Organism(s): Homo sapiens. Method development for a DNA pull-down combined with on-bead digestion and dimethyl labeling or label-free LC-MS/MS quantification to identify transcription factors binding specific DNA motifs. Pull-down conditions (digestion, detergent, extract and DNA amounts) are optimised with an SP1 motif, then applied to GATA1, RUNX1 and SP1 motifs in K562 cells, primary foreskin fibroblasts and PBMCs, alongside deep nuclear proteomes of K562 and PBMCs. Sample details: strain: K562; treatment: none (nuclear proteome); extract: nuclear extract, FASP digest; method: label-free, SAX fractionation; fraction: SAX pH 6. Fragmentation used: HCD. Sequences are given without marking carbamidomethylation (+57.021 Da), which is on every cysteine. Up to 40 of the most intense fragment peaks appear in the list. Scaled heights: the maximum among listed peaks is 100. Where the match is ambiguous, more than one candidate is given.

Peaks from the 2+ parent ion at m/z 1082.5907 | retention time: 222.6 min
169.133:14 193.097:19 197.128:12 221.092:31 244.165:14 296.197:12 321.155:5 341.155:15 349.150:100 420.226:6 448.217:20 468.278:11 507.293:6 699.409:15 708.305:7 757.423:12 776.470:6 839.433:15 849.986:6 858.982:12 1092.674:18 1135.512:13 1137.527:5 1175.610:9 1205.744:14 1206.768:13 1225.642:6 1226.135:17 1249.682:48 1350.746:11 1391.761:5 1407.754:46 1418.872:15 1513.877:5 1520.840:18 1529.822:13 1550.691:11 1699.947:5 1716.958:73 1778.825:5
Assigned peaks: 169.133 internal-VP-CO | 193.097 a2 | 197.128 internal-VP | 221.092 b2 | 296.197 internal-VPV | 321.155 a3 | 341.155 y3 | 349.150 b3 | 448.217 b4 | 468.278 internal-PVLGT | 757.423 b7 | 839.433 y8 | 849.986 y17-H2O++ | 858.982 y17++ | 1249.682 y12 | 1350.746 y13 | 1407.754 y14 | 1520.840 y15 | 1699.947 y17-NH3 | 1716.958 y17
Match: GYQVPVLGTPSLLGQSLLHGQ, good
PTMs: none
Formula: C98H158N26O29
Calculated mass: 2163.1688 Da
Precursor error: -0.9 ppm
Matched intensity: 70%
Bond coverage: 9 of 20
Organism: Homo sapiens
Residues whose order the peaks leave open: G1-Y2, P5-V6, P10-L13, G14-L18, H19-Q21